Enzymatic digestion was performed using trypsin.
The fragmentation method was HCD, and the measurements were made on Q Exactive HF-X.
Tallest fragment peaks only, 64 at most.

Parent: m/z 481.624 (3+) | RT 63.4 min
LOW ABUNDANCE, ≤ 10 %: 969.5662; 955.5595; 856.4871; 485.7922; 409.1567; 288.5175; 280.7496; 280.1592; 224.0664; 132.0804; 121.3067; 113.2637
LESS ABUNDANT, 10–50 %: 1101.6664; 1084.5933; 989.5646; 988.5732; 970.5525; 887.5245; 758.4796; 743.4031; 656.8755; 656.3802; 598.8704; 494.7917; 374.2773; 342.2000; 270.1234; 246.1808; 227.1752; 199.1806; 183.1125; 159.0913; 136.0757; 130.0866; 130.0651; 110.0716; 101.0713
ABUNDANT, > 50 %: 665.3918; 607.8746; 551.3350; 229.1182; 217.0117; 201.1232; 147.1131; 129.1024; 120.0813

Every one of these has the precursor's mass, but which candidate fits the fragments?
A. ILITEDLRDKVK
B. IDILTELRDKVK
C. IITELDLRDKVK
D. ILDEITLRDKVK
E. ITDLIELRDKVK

B

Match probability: 99%
Peak identities:
- y1-H2O, 129.1024
- y1-NH3, 130.0866
- y1, 147.1131
- internal IL-CO, 199.1806
- a2, 201.1232
- internal IL, 227.1752
- b2, 229.1182
- y2, 246.1808
- b3, 342.2000
- y3, 374.2773
- y8-H2O++, 485.7922
- y8++, 494.7917
- y9++, 551.3350
- y10-H2O++, 598.8704
- y10++, 607.8746
- y11-H2O++, 656.3802
- y11-NH3++, 656.8755
- y11++, 665.3918
- y6, 758.4796
- y7, 887.5245
- y8-H2O, 970.5525
- y8, 988.5732
- y9, 1101.6664